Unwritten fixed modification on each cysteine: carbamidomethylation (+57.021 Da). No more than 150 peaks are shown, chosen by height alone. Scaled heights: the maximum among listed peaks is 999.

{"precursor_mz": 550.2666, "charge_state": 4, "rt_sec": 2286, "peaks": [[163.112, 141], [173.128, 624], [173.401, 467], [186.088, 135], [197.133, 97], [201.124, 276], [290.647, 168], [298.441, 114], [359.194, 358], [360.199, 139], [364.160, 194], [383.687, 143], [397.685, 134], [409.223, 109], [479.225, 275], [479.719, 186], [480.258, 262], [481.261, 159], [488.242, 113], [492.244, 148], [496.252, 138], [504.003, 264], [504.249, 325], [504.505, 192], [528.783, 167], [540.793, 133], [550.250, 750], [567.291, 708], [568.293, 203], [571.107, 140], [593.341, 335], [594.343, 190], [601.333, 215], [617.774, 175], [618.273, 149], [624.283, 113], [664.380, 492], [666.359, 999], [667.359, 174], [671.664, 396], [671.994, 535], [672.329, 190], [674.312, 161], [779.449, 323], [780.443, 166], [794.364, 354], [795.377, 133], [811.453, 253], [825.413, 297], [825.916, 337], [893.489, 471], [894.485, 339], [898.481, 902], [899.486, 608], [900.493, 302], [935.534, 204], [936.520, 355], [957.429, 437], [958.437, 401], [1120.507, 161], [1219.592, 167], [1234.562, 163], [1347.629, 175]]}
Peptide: GGAPEHPFWYYNLVAHPDK [99%]
Chemical formula: C105H140N26O27
Calculated monoisotopic mass: 2197.0381 Da
Share of listed intensity explained: 36%
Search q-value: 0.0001
Species: Ferrimicrobium acidiphilum
Observed mass: 2197.037 Da
Residues whose order the peaks leave open: G1-A3, P4-H6, P7-Y10, P17-K19
Assigned peaks: 666.359: y6; 567.291: y5; 671.994: y16^3 iso1; 893.489: y8; 671.664: y16^3; 359.194: y3; 794.364: internal PEHPFW; 894.485: y8 iso1; 825.916: y13^2 iso1; 779.449: y7; 825.413: y13^2; 479.225: y4-NH3; 568.293: y5 iso1; 672.329: y16^3 iso2; 667.359: y6 iso1; 528.783: y9^2; 360.199: y3 iso1; 496.252: y4; 186.088: b3

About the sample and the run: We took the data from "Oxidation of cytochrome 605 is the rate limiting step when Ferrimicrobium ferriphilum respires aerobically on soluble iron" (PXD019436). organism=Ferrimicrobium acidiphilum DSM 19497. Experimental condition: run type: fraction series; strain: DSM 19497; material: cells; fraction: basic reverse phase fraction 02. Digestion: trypsin. Mass spectrometer: Orbitrap Fusion. Fragmentation method: HCD.